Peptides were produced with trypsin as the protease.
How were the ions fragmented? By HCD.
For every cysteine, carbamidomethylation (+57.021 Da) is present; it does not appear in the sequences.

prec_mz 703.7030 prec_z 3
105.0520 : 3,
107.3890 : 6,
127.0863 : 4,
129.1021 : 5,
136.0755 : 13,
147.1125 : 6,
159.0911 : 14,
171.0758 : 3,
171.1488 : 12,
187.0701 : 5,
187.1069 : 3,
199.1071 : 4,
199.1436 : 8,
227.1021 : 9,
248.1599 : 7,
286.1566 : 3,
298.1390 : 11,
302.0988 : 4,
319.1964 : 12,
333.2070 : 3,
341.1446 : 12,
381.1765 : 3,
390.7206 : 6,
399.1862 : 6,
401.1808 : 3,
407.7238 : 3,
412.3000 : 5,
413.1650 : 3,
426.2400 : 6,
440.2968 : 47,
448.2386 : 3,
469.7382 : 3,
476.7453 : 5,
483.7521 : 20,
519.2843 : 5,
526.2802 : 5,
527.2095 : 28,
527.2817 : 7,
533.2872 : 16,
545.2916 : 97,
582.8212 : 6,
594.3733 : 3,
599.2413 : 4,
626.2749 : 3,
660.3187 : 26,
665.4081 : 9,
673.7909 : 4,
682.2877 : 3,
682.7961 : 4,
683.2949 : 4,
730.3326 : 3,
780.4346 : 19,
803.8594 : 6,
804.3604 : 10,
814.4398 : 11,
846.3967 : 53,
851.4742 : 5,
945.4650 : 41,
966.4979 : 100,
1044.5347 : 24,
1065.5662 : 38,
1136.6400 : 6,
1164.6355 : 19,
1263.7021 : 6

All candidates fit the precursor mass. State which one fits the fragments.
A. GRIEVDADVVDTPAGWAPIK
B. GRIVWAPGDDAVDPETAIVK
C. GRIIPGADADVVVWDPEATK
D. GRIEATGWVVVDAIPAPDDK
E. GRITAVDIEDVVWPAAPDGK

C, namely GRIIPGADADVVVWDPEATK. Matching the b and y ions to the spectrum gives 1 for A, 2 for B, 24 for C, 1 for D and 1 for E.

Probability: 99%
Peak assignments:
y1 147.11
y2 248.16
y3 319.20
y4 448.24
y5 545.29
y6 660.32
y7 846.40
y8 945.47
y9 1044.53
b4 440.30
b6 594.37
b7 665.41
b7++ 333.21
b8 780.43
b8++ 390.72
b9 851.47
b9++ 426.24
b10 966.50
b10++ 483.75
b11 1065.57
b11++ 533.29
b12 1164.64
b12++ 582.82
b13 1263.70
y1-H2O 129.10
y5-H2O 527.28
a4 412.30
a12 1136.64
int(VV-CO) 171.15
int(AD) 187.07
int(PE-CO) 199.11
int(VV) 199.14
int(PE) 227.10
int(VW) 286.16
int(PEA) 298.14
int(DAD) 302.10
int(PGAD) 341.14
int(PEAT) 399.19
int(VWD) 401.18
int(DPEA) 413.17
int(PGADAD) 527.21
imm(W) 159.09